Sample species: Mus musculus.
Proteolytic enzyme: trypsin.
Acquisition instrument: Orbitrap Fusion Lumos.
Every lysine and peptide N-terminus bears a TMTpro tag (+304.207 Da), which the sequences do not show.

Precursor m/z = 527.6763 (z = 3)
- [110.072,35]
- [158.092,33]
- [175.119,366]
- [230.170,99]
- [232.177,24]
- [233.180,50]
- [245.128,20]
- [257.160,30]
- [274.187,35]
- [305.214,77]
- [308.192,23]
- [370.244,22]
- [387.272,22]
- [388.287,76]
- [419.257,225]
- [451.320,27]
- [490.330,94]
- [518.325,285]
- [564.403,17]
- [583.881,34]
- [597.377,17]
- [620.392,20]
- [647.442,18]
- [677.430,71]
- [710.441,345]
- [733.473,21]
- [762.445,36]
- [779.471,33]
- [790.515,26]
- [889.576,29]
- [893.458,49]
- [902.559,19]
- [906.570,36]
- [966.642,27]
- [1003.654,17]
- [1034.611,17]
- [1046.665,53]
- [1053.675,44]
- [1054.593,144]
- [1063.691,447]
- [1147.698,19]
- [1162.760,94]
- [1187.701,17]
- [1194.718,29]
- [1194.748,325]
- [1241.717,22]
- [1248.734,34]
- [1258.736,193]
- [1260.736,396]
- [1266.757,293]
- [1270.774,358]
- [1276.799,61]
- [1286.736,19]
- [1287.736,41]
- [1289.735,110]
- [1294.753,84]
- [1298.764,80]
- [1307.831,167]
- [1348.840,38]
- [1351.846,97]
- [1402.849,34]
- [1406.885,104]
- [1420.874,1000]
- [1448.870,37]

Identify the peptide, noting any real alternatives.
NVPFKIVR [near certain, 99%]

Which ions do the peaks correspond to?
| m/z | ion |
|---|---|
| 158.092 | y1-NH3 |
| 175.119 | y1 |
| 257.160 | y2-NH3 |
| 274.187 | y2 |
| 305.214 | cleaved tag |
| 370.244 | y3-NH3 |
| 387.272 | y3 |
| 419.257 | b1 |
| 490.330 | a2 |
| 518.325 | b2 |
| 677.430 | int. PFK |
| 762.445 | b4 |
| 790.515 | int. PFKI |
| 889.576 | int. PFKIV |
| 966.642 | y5 |
| 1046.665 | y6-NH3 |
| 1063.691 | y6 |
| 1162.760 | y7 |
| 1194.748 | b5 |
| 1307.831 | b6 |

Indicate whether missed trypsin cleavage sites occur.
The enzyme failed to cut after K5, giving a count of 1.

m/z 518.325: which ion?
It is b2 at m/z 518.325: the first 2 residues (NV), charge 1+.

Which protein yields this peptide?
Stress-70 protein, mitochondrial (Hspa9, P38647), residues 139 to 146.

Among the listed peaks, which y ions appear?
y1, y2, y3, y5, y6 and y7.